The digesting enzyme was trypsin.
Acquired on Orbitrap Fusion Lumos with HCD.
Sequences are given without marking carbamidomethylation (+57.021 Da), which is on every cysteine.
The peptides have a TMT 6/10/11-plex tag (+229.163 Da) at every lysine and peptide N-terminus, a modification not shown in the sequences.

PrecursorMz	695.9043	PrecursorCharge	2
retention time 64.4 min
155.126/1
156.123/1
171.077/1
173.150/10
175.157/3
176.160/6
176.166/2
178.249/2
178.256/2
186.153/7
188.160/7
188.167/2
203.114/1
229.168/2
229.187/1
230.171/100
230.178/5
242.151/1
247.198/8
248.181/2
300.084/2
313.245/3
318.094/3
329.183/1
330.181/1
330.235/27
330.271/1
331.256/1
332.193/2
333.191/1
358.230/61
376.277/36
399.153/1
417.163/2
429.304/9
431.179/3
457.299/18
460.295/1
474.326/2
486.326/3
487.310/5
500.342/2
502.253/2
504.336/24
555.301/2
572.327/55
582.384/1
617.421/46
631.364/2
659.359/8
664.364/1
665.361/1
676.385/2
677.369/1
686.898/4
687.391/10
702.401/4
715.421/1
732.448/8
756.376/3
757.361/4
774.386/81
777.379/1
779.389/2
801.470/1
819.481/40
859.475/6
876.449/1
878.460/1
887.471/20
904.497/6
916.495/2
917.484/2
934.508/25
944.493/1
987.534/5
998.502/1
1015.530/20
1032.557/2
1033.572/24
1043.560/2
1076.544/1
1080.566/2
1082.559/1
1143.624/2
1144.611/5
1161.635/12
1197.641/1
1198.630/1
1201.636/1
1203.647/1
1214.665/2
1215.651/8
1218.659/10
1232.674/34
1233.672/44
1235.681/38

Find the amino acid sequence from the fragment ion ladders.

From precursor m/z 695.9043 and charge 2+, the neutral mass comes to 1389.794 Da.

y ions read from the C-terminal end; the starting point is water plus a proton (19.018):
y1 376.277: +357.259 = K(+229.16)
y2 504.336: +128.059 = Q
y3 617.421: +113.085 = L/I
y4 732.448: +115.027 = D
y5 819.481: +87.033 = S
y6 934.508: +115.027 = D
y7 1033.572: +99.064 = V
Beyond the last y ion, up to the whole peptide (MH+): 357.23 = Q with the terminal +229.16

b fragments, read from the N-terminus, starting with one proton (1.007):
b1 358.230: +357.223 = Q with the terminal +229.16
b2 457.299: +99.069 = V
b3 572.327: +115.028 = D
b4 659.359: +87.032 = S
b5 774.386: +115.027 = D
b6 887.471: +113.085 = L/I
b7 1015.530: +128.059 = Q
The last b ion falls 357.26 short of MH+ minus water, which corresponds to K(+229.16)

The match is QVDSDLQK (calculated mass 1389.787 Da). Caveat: nothing in these steps tells L from I.

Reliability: very high
Peaks accounted for:
tag ion	230.171
int LQ	242.151
int DSD-H2O	300.084
int DSD	318.094
a1	330.235
b1	358.230
y1	376.277
int VDSD	417.163
a2	429.304
int DSDL	431.179
b2	457.299
y2-H2O	486.326
y2-NH3	487.310
y2	504.336
b3-NH3	555.301
b3	572.327
y3	617.421
a4	631.364
b4	659.359
prec-H2O++	686.898
prec-NH3++	687.391
y4-NH3	715.421
y4	732.448
b5-H2O	756.376
b5-NH3	757.361
b5	774.386
y5-H2O	801.470
y5	819.481
a6	859.475
b6	887.471
y6-H2O	916.495
y6-NH3	917.484
y6	934.508
a7	987.534
b7-NH3	998.502
b7	1015.530
y7	1033.572